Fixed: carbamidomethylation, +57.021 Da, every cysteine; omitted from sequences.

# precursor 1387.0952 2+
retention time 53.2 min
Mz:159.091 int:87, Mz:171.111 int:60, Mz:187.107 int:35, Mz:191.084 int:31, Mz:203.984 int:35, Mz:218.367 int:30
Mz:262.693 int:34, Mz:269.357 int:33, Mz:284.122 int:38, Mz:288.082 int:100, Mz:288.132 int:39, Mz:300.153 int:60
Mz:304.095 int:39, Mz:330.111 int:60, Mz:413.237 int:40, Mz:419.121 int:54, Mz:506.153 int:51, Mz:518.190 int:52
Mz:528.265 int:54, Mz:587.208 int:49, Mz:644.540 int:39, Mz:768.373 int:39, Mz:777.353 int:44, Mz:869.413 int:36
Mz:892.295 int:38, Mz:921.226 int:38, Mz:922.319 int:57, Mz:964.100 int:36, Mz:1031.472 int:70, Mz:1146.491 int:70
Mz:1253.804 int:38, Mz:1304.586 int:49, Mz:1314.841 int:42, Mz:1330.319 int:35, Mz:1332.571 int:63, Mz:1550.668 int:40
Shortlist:
  AVELDMDKEDWFAIWTESMGDDVA - highly likely
Modifications: none; Calculated monoisotopic mass: 2772.1935 Da; Mass error: -6.4 ppm; Matched intensity: 43%; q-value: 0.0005; Protein's organism: Flavobacterium johnsoniae; Order taken from the database: A1-V2, M6-E9, F12-A13, I14-A24
Ions assigned:
Mz:159.091 int:87 label:imm. W, Mz:171.111 int:60 label:b2, Mz:187.107 int:35 label:?, Mz:191.084 int:31 label:?, Mz:203.984 int:35 label:?, Mz:218.367 int:30 label:?
Mz:262.693 int:34 label:?, Mz:269.357 int:33 label:?, Mz:284.122 int:38 label:?, Mz:288.082 int:100 label:internal-GDD, Mz:288.132 int:39 label:?, Mz:300.153 int:60 label:b3
Mz:304.095 int:39 label:internal-MGD, Mz:330.111 int:60 label:?, Mz:413.237 int:40 label:b4, Mz:419.121 int:54 label:internal-MGDD, Mz:506.153 int:51 label:?, Mz:518.190 int:52 label:?
Mz:528.265 int:54 label:b5, Mz:587.208 int:49 label:?, Mz:644.540 int:39 label:?, Mz:768.373 int:39 label:?, Mz:777.353 int:44 label:?, Mz:869.413 int:36 label:?
Mz:892.295 int:38 label:?, Mz:921.226 int:38 label:?, Mz:922.319 int:57 label:?, Mz:964.100 int:36 label:?, Mz:1031.472 int:70 label:b9, Mz:1146.491 int:70 label:b10
Mz:1253.804 int:38 label:?, Mz:1304.586 int:49 label:?, Mz:1314.841 int:42 label:?, Mz:1330.319 int:35 label:?, Mz:1332.571 int:63 label:b11, Mz:1550.668 int:40 label:b13

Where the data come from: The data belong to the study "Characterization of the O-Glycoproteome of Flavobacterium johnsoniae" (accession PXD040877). The sample derives from Flavobacterium johnsoniae UW101. Sample details: strain: UW101; material: soluble fraction; extract: SDS-PAGE gel bands, trypsin digest. Digest: trypsin. Acquired on Orbitrap Fusion Lumos.